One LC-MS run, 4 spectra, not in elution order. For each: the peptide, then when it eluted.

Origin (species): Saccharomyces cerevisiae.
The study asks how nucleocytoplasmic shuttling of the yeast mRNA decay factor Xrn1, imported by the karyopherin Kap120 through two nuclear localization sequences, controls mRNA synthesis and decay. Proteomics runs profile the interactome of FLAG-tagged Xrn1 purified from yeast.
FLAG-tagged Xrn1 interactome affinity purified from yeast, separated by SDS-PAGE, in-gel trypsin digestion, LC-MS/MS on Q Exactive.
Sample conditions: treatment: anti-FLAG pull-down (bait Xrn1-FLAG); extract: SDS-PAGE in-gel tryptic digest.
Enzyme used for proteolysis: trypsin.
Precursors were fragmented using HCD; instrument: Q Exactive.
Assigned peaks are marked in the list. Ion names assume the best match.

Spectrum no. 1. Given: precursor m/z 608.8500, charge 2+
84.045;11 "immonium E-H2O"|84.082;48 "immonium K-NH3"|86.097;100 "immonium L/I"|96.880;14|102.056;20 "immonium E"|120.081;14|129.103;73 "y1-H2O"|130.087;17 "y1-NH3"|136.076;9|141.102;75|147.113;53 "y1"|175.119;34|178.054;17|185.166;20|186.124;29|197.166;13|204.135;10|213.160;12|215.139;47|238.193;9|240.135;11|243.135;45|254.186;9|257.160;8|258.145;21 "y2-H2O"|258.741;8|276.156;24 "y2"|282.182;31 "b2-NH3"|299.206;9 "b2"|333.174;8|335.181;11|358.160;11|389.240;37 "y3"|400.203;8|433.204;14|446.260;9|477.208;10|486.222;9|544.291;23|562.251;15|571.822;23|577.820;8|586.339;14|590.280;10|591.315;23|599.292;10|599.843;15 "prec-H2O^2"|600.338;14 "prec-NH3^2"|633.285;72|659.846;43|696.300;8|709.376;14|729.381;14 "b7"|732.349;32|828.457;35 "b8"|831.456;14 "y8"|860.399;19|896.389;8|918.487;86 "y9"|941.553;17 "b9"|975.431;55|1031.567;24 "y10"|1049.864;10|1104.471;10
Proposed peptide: K[Carbamidomethyl]LSGTNAVLEK
Reliability: 85%
Competing matches: [Carbamidomethyl]-KLSGTNAVLEK (5%)
tR = 57.7 min

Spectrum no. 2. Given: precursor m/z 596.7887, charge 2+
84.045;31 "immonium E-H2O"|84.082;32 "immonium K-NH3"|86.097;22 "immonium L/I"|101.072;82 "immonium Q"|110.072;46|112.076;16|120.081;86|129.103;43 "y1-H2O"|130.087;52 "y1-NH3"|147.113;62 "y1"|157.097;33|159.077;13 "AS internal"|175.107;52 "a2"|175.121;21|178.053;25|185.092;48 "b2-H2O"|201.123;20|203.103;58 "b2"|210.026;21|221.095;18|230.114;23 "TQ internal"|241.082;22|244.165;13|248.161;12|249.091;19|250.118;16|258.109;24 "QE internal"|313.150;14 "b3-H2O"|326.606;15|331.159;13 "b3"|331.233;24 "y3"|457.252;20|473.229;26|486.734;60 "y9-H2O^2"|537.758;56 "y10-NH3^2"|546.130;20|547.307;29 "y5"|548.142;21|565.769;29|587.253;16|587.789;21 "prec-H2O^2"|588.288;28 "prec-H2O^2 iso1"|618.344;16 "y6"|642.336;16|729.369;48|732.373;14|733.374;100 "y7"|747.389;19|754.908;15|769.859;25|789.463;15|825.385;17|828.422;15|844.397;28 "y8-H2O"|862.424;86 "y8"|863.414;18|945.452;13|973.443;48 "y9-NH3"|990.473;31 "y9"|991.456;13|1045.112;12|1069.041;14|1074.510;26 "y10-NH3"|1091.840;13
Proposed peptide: TTQEN[Deamidated]ASEAIK
Reliability: 99%
tR = 52.8 min

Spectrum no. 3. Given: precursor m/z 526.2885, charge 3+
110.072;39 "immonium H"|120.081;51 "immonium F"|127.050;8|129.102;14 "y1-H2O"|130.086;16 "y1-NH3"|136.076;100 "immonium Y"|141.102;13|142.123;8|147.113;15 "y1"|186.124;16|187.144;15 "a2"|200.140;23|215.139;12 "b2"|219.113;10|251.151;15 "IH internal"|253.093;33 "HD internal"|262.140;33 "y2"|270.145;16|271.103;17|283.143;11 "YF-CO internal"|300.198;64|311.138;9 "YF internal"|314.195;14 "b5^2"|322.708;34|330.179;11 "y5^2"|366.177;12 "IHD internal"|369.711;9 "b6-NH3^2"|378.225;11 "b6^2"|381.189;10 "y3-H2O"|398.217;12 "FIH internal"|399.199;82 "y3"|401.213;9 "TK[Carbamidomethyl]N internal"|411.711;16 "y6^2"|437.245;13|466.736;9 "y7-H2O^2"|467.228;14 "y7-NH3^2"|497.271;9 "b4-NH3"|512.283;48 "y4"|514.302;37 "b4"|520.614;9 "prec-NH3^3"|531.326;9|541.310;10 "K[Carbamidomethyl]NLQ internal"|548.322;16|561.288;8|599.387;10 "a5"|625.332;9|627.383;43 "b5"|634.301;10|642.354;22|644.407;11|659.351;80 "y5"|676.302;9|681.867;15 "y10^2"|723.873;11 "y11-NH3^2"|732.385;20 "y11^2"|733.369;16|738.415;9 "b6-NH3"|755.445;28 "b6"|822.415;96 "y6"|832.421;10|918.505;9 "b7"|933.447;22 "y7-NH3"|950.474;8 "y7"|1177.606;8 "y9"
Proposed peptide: LTK[Carbamidomethyl]NLQYFIHDK
Reliability: 90%
tR = 78.6 min

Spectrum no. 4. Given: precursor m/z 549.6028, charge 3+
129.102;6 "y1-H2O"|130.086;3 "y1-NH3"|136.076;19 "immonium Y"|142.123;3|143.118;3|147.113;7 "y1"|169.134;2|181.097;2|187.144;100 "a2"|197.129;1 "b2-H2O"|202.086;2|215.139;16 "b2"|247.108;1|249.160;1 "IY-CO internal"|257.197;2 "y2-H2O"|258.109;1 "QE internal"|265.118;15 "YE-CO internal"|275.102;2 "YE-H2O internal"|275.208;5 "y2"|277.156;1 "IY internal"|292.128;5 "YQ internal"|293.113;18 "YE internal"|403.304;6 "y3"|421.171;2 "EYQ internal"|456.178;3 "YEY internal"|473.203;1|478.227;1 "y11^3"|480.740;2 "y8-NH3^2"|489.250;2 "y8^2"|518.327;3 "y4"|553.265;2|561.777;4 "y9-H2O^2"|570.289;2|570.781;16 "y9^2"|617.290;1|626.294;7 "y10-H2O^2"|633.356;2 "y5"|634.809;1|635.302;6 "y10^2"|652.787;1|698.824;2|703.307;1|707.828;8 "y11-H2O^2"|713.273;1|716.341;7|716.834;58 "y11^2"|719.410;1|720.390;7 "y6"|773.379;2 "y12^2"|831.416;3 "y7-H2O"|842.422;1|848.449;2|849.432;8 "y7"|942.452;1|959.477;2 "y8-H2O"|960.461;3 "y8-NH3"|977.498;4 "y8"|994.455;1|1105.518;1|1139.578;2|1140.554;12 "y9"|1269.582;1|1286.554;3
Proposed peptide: TIYEYQESN[Deamidated]DKKK
Reliability: 99%
tR = 56.0 min